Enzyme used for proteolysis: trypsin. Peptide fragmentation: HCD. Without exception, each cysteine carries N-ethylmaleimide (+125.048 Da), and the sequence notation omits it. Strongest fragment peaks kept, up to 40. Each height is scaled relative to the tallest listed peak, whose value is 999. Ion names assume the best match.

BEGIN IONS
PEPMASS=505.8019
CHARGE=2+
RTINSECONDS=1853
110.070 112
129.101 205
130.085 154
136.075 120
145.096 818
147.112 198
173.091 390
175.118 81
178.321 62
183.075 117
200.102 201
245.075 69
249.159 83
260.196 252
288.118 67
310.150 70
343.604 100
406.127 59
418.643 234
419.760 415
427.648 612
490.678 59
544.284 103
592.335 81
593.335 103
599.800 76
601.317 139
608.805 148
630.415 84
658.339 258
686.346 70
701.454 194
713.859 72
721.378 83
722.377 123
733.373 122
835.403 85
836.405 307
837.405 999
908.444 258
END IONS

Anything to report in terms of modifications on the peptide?
None to report.

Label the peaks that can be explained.
m/z 147.112: y1+ +K
m/z 260.196: y2+ +L
m/z 630.415: y6+
m/z 701.454: y7+ +A
m/z 419.760: y8++ +H
m/z 173.091: b2+ +AT
m/z 310.150: b3+ +H
m/z 593.335: b6+ +AVI
m/z 129.101: y1-H2O+
m/z 130.085: y1-NH3+
m/z 145.096: a2+
m/z 110.070: imm H

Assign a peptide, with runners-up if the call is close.
ATHAVISALK (confident, 99%)

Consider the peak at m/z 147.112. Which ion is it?
It is y1+ at m/z 147.112: the last residue (K), charge 1+.

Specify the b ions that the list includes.
b2, b3 and b6.

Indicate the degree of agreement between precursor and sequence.
The calculated m/z equals 505.8033; accordingly, the error equals -2.8 ppm.

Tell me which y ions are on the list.
y1, y2, y6, y7 and y8.